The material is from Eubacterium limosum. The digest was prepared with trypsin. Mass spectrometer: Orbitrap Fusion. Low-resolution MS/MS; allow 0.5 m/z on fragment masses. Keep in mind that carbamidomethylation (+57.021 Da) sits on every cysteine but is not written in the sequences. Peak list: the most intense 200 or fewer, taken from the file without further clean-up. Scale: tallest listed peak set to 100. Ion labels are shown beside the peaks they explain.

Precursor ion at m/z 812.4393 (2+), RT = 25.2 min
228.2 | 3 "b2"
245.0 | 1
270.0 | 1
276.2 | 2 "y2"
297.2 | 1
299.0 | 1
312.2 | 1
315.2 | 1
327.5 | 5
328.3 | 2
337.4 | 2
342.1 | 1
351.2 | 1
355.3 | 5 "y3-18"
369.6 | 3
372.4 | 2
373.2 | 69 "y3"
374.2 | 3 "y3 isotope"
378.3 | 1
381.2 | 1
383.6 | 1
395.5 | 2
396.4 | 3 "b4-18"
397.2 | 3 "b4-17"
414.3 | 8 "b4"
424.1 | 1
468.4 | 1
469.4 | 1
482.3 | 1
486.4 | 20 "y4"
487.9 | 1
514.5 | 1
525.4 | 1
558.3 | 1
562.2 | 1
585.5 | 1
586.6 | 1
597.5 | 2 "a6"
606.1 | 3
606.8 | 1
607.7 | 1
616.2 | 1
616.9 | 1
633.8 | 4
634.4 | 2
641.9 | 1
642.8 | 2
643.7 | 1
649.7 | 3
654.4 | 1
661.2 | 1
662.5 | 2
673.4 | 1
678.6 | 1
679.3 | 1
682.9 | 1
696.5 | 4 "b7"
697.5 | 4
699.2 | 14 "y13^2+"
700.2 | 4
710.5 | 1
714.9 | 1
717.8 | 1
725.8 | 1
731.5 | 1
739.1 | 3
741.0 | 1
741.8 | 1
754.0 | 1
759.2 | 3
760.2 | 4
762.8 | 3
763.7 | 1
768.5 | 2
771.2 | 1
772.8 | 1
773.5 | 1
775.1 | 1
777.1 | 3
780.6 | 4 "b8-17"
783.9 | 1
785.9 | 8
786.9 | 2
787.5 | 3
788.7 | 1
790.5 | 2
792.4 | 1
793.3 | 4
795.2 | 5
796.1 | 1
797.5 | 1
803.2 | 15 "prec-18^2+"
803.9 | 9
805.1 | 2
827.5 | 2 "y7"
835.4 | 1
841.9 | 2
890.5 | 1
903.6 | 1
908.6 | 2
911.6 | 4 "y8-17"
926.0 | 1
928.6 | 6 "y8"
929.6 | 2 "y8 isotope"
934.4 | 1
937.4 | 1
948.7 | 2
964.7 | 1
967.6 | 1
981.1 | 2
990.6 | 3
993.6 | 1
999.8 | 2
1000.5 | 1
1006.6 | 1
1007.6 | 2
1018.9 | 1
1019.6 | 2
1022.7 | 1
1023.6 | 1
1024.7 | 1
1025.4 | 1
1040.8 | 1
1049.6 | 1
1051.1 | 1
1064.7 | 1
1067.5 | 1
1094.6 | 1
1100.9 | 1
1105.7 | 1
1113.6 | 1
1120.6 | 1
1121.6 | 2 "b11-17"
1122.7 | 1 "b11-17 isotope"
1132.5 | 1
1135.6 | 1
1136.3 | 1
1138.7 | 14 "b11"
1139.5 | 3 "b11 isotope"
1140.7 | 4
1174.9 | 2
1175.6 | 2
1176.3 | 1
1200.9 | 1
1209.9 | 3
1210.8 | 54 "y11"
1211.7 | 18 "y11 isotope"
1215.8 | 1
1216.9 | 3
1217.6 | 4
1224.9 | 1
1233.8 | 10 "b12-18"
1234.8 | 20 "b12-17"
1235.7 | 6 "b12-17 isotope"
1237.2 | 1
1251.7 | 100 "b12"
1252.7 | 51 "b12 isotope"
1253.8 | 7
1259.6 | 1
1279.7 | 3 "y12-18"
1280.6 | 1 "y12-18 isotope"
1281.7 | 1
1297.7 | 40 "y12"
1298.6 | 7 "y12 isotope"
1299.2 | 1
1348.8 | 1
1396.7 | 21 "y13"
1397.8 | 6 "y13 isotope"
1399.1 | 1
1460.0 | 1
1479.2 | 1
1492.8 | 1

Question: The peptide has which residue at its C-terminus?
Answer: Lysine, K.

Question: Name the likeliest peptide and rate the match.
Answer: VQVSPNATQNVIPEK
Assignment confidence: very strong, 99%

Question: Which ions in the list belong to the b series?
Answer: b2, b4, b7, b11 and b12.

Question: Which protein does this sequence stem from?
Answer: Threonylcarbamoyl-AMP synthase (B2M23_05940, A0AAC9QSV1), residues 213 to 227 (other genes whose proteins hold it: 1).

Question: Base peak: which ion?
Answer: m/z 1251.7 corresponds to b12, i.e. the first 12 residues (VQVSPNATQNVI), charge 1+.

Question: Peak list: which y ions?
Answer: y2, y3, y4, y7, y8, y11, y12 and y13.